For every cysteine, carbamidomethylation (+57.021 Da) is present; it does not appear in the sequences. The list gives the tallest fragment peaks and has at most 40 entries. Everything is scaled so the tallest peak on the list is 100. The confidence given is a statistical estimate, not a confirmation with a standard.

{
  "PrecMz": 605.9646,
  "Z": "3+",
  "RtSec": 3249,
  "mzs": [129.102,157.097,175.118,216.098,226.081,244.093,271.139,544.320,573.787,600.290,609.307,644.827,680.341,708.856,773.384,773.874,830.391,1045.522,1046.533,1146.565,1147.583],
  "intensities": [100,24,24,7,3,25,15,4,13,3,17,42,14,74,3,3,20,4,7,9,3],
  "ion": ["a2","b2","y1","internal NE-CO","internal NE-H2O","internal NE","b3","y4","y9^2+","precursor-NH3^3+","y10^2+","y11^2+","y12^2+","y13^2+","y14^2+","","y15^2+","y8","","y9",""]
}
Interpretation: GVNEGAAATDEEKQQIR
P(correct): 0.99
PTMs: none; Molecular formula: C73H122N24O30; Explained intensity: 97%; Bond coverage: 10 of 16; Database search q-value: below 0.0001; Protein: Periplasmic chaperone PpiD (PP_2304, Q88KI6); Residues: 579-595; Protein's organism: Pseudomonas putida; Neutral mass: 1814.872 Da; Order taken from the database: G1-V2, D10-K13, Q14-I16

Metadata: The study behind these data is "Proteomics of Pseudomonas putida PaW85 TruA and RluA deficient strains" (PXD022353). In terms of species, the sample is from Pseudomonas putida KT2440. Experimental condition: strain: PaW85 (KT2440 isogenic); material: whole cells; genotype: rluA deletion; medium: M9 glucose + casamino acids; time: mid-log phase. Digestion was done with trypsin. Instrument: LTQ Orbitrap XL.